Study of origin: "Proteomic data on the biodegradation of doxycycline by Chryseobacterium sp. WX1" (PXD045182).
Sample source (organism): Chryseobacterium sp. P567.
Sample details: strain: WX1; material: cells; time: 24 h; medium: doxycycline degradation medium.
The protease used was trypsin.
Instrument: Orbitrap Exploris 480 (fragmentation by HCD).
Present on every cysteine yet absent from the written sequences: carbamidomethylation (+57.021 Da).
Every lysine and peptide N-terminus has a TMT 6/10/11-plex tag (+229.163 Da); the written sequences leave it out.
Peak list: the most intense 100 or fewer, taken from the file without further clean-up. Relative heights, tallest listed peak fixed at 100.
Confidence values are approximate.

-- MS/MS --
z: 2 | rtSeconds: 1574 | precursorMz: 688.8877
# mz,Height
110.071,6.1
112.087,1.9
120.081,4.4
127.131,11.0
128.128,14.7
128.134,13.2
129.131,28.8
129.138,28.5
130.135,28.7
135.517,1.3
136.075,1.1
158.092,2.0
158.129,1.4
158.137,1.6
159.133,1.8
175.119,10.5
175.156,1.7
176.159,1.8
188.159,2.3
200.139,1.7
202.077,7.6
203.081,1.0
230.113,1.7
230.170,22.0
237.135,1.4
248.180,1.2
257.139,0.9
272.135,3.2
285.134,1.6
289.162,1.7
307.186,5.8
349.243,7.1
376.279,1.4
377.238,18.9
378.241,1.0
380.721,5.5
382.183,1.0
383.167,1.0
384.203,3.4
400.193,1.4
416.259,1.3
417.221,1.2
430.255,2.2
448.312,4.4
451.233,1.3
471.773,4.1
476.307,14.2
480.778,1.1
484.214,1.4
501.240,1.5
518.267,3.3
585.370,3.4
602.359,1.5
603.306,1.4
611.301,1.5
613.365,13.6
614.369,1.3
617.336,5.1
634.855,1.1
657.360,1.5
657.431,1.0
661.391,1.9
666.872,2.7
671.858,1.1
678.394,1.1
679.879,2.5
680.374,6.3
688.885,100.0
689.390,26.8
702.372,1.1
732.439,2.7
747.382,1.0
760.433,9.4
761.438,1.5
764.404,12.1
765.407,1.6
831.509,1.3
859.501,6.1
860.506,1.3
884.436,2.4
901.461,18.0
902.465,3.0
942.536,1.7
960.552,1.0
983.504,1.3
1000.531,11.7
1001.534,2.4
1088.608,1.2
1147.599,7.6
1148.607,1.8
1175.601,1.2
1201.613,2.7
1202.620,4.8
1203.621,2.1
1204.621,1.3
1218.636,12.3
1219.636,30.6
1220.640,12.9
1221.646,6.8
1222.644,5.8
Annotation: 175.119 = y1 +R | 289.162 = y2 +N | 417.221 = y3 +Q | 518.267 = y4 +T | 617.336 = y5 +V | 764.404 = y6 +F | 901.461 = y7 +H | 451.233 = y7(2+) | 1000.531 = y8 +V | 377.238 = b1 +F | 476.307 = b2 +V | 613.365 = b3 +H | 760.433 = b4 +F | 380.721 = b4(2+) | 859.501 = b5 +V | 430.255 = b5(2+) | 960.552 = b6 +T | 480.778 = b6(2+) | 1088.608 = b7 +Q | 158.092 = y1-NH3 | 272.135 = y2-NH3 | 400.193 = y3-NH3 | 501.240 = y4-NH3 | 747.382 = y6-NH3 | 884.436 = y7-NH3 | 983.504 = y8-NH3 | 942.536 = b6-H2O | 471.773 = b6-H2O(2+) | 349.243 = a1 | 448.312 = a2 | 585.370 = a3 | 732.439 = a4 | 831.509 = a5 | 679.879 = parent-H2O(2+) | 680.374 = parent-NH3(2+) | 688.885 = parent(2+) | 230.113 = internal TQ | 237.135 = internal VH | 257.139 = internal HF-CO | 285.134 = internal HF | 384.203 = internal VHF | 110.071 = immonium H | 112.087 = immonium R-NH3 | 120.081 = immonium F | 230.170 = whole tag | 127.131 = tag reporter | 128.128 = tag reporter | 128.134 = tag reporter | 129.131 = tag reporter | 129.138 = tag reporter | 130.135 = tag reporter | 378.241 = b1 isotope | 614.369 = b3 isotope | 689.390 = parent(2+) isotope | 761.438 = b4 isotope | 765.407 = y6 isotope | 860.506 = b5 isotope | 902.465 = y7 isotope | 1001.534 = y8 isotope
Rank 1: FVHFVTQNR 99%
Modified residues: only the fixed ones
Molecular formula: C61[13C]4H98N17[15N]O15
Monoisotopic mass: 1375.7564 Da
Share of listed intensity explained: 78%